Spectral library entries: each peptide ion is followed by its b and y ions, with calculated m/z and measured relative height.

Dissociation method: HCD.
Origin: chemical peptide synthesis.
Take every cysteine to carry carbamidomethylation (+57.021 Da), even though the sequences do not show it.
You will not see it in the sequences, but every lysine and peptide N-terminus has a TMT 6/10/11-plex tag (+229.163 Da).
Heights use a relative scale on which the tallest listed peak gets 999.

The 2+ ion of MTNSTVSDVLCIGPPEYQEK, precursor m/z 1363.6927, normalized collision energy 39
[1065.51, 999] (b8)
[1176.61, 729] (y8)
[1119.59, 609] (y7)
[376.28, 559] (y1)
[764.38, 509] (b5)
[1164.58, 380] (b9)
[505.32, 370] (y2)
[796.44, 370] (y4)
[863.45, 360] (b6)
[361.21, 340] (b1)
[576.30, 270] (b3)
[633.38, 270] (y3)
[663.33, 270] (b4)
[1022.54, 250] (y6)
[1277.66, 250] (b10)
[462.26, 200] (b2)
[950.48, 180] (b7)
[1437.69, 180] (b11)
[1289.69, 140] (y9)
[1449.72, 130] (y10)
[1562.81, 50] (y11)
[1607.80, 50] (b13)
[925.48, 40] (y5)
[932.47, 40] (y14++)
[1550.78, 40] (b12)
[1661.88, 20] (y12)

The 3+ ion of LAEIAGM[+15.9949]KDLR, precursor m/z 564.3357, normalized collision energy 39
[288.20, 999] (y2)
[543.33, 909] (b3)
[175.12, 160] (y1)
[343.25, 80] (b1)
[414.29, 60] (b2)
[656.42, 60] (b4)
[702.40, 60] (b9++)
[727.46, 40] (b5)
[380.75, 20] (y4++)
[784.48, 20] (b6)
[403.23, 10] (y3)

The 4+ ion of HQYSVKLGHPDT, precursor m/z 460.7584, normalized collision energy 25
[503.63, 999] (b9+++)
[332.15, 874] (y3)
[367.23, 718] (b1)
[591.84, 718] (y9++)
[686.41, 531] (b8++)
[248.15, 406] (b2++)
[495.29, 343] (b2)
[498.79, 281] (y7++)
[673.37, 281] (y10++)
[329.68, 250] (b3++)
[401.24, 219] (b6+++)
[457.94, 219] (b8+++)
[373.20, 187] (b4++)
[548.32, 187] (y8++)
[184.12, 94] (b1++)
[491.93, 94] (y11+++)
[601.36, 94] (b6++)
[657.90, 94] (b7++)
[235.09, 62] (y2)
[438.94, 62] (b7+++)
[526.23, 62] (y5)
[639.31, 62] (y6)
[449.25, 31] (y10+++)
[574.32, 31] (b11+++)

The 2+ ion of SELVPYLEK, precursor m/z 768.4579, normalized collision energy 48
[446.24, 999] (b2)
[559.33, 390] (b3)
[317.20, 220] (b1)
[376.28, 190] (y1)
[658.40, 90] (b4)
[505.32, 80] (y2)
[878.52, 70] (y5)
[618.40, 60] (y3)
[781.47, 20] (y4)

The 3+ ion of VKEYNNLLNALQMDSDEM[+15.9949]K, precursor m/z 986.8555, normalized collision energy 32
[603.85, 999] (b6++)
[660.39, 949] (b7++)
[773.95, 919] (b9++)
[809.47, 659] (b10++)
[716.93, 549] (b8++)
[376.28, 210] (y1)
[1100.48, 170] (y7)
[546.83, 160] (b5++)
[969.44, 160] (y6)
[1206.69, 150] (b6)
[866.01, 140] (b11++)
[854.41, 120] (y5)
[1228.54, 120] (y8)
[1319.77, 110] (b7)
[652.35, 90] (y3)
[930.04, 90] (b12++)
[1432.86, 80] (b8)
[523.31, 70] (y2)
[1546.90, 70] (b9)
[329.24, 60] (b1)
[408.27, 60] (b3++)
[1092.65, 60] (b5)
[1341.62, 60] (y9)
[1617.94, 60] (b10)
[815.54, 50] (b3)
[978.60, 50] (b4)
[1526.70, 50] (y11)
[489.80, 40] (b4++)
[686.50, 40] (b2)
[767.38, 40] (y4)
[1412.66, 30] (y10)
[1731.02, 30] (b11)
[343.75, 20] (b2++)
[1053.08, 20] (b14++)
[614.77, 10] (y8++)
[995.56, 10] (b13++)